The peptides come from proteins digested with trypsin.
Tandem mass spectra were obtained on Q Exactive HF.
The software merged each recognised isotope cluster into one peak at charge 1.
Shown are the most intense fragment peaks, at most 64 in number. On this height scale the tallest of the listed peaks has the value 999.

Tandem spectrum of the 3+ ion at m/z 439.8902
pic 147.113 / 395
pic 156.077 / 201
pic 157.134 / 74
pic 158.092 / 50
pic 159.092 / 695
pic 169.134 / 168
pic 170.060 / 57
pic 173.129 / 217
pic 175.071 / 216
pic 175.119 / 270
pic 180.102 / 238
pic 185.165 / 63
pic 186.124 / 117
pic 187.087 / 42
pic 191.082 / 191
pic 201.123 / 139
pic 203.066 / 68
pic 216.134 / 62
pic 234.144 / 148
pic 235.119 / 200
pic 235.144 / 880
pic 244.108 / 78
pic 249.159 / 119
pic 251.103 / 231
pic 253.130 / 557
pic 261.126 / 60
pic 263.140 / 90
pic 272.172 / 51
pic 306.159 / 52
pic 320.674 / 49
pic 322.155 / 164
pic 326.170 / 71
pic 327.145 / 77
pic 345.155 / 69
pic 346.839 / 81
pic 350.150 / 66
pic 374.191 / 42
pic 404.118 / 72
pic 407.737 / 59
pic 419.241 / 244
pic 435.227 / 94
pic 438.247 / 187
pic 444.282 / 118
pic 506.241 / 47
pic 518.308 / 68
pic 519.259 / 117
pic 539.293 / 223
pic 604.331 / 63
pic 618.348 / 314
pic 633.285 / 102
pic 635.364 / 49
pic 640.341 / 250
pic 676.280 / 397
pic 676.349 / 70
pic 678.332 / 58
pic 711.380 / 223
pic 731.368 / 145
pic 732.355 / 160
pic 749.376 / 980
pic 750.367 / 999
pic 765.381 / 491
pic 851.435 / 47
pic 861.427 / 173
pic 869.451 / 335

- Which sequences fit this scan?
  1. VYWGTATTGKPH | very high

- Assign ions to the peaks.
  156.077 -> y1, 253.130 -> y2, 438.247 -> y4, 539.293 -> y5, 640.341 -> y6, 320.674 -> y6 2+, 711.380 -> y7, 869.451 -> y9, 435.227 -> y9 2+, 263.140 -> b2, 506.241 -> b4, 678.332 -> b6, 235.119 -> y2-H2O, 851.435 -> y9-H2O, 519.259 -> y10-H2O 2+, 235.144 -> a2, 327.145 -> WGT-H2O internal, 345.155 -> WGT internal, 159.092 -> imm. W

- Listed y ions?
  y1, y2, y4, y5, y6, y7 and y9.